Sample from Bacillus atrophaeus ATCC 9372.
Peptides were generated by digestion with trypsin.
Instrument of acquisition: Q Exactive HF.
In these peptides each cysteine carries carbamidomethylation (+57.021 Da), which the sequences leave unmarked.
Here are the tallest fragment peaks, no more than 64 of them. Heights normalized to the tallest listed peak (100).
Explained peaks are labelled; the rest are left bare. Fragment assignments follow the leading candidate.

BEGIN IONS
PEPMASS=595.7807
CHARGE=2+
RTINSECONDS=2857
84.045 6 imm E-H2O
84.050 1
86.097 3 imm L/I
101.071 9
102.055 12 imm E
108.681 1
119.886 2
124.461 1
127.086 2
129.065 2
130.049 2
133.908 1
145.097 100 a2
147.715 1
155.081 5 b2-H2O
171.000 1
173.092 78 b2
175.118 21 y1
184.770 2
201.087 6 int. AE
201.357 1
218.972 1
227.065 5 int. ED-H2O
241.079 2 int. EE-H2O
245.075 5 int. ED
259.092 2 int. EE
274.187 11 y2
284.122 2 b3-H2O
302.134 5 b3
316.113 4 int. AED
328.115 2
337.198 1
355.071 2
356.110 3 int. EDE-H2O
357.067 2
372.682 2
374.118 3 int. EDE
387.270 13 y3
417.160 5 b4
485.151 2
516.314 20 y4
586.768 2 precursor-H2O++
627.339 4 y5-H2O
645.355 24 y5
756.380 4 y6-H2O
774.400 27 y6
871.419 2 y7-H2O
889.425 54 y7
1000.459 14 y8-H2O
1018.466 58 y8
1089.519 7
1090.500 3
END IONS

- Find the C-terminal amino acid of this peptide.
  Arginine, symbol R.

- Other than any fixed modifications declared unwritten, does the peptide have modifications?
  No, nothing to report.

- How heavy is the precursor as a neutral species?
  1189.547 Da, calculated as (m/z − 1.00728) × 2.

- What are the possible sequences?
  TAEDEEELVR (high)

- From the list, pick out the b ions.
  b2, b3 and b4.

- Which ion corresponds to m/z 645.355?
  m/z 645.355 represents y5, namely the last 5 residues (EELVR), charge 1+.

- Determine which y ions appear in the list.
  y1, y2, y3, y4, y5, y6, y7 and y8.

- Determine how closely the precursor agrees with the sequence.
  Calculation gives m/z 595.7804, hence an error of +0.5 ppm.